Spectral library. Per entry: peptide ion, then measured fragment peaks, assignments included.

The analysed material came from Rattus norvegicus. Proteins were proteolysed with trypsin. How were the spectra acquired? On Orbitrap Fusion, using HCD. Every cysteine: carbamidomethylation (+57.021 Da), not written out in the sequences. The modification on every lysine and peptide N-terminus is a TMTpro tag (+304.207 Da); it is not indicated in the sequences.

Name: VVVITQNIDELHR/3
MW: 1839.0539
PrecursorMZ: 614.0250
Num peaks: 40
136.076 3
173.500 7
175.119 26 y1
197.129 5
200.139 4
230.114 8 int TQ
230.170 3
252.146 4
295.151 6 y2-NH3
305.214 6 intact tag
312.178 9 y2
344.157 3 int TQN
376.288 8 a1
399.774 4
404.283 37 b1
408.288 3
408.780 3
425.262 11 y3
451.320 7
475.356 3 a2
502.349 4
503.351 74 b2
536.294 4 y4-H2O
554.305 23 y4
574.425 6 a3
601.417 5
602.420 100 b3
669.332 29 y5
679.316 3
715.504 26 b4
782.415 12 y6
792.400 3
798.541 4 b5-H2O
816.551 6 b5
879.432 6 y7-NH3
896.458 24 y7
1007.491 8 y8-NH3
1024.516 7 y8
1108.538 4 y9-NH3
1125.565 11 y9
Match confidence: 99%